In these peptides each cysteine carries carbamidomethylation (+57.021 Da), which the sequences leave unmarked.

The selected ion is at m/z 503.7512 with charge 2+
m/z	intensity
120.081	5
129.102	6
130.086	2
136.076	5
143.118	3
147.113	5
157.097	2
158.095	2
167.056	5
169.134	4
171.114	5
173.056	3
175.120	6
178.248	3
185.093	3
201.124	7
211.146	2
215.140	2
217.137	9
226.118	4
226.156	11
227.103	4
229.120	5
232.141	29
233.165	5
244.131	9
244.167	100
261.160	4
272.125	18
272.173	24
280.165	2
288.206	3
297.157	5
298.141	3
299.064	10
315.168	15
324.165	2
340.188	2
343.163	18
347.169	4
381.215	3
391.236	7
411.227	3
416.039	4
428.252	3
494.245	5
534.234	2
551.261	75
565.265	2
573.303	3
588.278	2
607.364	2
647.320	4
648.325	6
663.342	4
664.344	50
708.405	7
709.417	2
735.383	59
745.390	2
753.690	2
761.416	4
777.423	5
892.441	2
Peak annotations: Imm-F (120.081), int(GV-CO) (129.102), int(VA-CO) (143.118), int(GV) (157.097), y1-NH3 (158.095), int(VA) (171.114), b2 (173.056), y1 (175.120), y2 (232.141), a3 (244.131), b3 (272.125), a4 (315.168), y6-NH3²⁺ (324.165), b4 (343.163), y3 (347.169), y5-NH3 (534.234), y5 (551.261), y6-NH3 (647.320), y6 (664.344), y7 (735.383)
Best hit: N[+0.9840]GVAIGFDGR
Conf.: secure, 98%
Formula: C43H67N13O15
Precursor error: -0.1 ppm
Matched intensity: 52%
Bonds covered: 7 of 9
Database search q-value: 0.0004
Species: Caenorhabditis elegans
Precursor neutral mass: 1005.488 Da

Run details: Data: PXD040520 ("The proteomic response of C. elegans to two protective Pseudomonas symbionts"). The sample originates from Caenorhabditis elegans. Sample conditions: material: whole body; genotype: wild type; treatment: Escherichia coli OP50 (control); time: 12 h post L4 (young adult); medium: peptone-free medium plates. Proteins were subjected to digestion with trypsin. Instrument: Orbitrap Fusion Lumos (fragmentation by HCD).